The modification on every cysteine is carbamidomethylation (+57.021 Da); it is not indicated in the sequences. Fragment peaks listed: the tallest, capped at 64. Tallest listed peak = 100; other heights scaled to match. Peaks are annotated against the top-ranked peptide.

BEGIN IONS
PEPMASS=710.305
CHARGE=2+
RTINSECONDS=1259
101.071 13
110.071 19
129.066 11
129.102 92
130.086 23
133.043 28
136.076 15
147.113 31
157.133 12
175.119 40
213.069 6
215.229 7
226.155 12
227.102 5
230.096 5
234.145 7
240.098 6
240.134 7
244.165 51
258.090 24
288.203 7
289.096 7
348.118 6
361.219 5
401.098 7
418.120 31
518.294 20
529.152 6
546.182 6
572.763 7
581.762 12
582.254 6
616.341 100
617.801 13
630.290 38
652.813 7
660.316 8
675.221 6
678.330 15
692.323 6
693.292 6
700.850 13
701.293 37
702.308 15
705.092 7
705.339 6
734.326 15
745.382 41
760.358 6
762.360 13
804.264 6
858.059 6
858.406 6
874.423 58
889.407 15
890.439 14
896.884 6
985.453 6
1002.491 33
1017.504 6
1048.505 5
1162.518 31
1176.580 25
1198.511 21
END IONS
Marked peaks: y1 (175.119) | y3 (361.219) | y6 (616.341) | y7 (745.382) | y8 (874.423) | y9 (1002.491) | y10 (1162.518) | y10++ (581.762) | y11++ (630.290) | b2 (258.090) | b3 (418.120) | b4 (546.182) | b5 (675.221) | b6 (804.264) | y9-NH3 (985.453) | b4-NH3 (529.152) | a1 (133.043) | a2 (230.096) | prec-H2O++ (701.293) | int EP (227.102) | int CQ (289.096) | imm Q (101.071)
Candidate sequences:
#1 CPCQEEPSASVR	secure, 99%
Modified residues: only the fixed ones | Calculated monoisotopic mass: 1418.5918 Da | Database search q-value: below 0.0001 | Protein match: Farnesoic acid O-methyl transferase domain-containing protein (100123099, A0A7M7G815) | Residues: 95-106 | Species: Nasonia vitripennis | Neutral mass: 1418.595 Da | Order not shown by the fragments: P7-A9, S10-V11

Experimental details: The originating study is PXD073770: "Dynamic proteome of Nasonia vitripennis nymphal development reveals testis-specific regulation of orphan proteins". The origin of the sample is Nasonia vitripennis. The proteins were cleaved with trypsin. The experiment used Q Exactive HF as its mass spectrometer.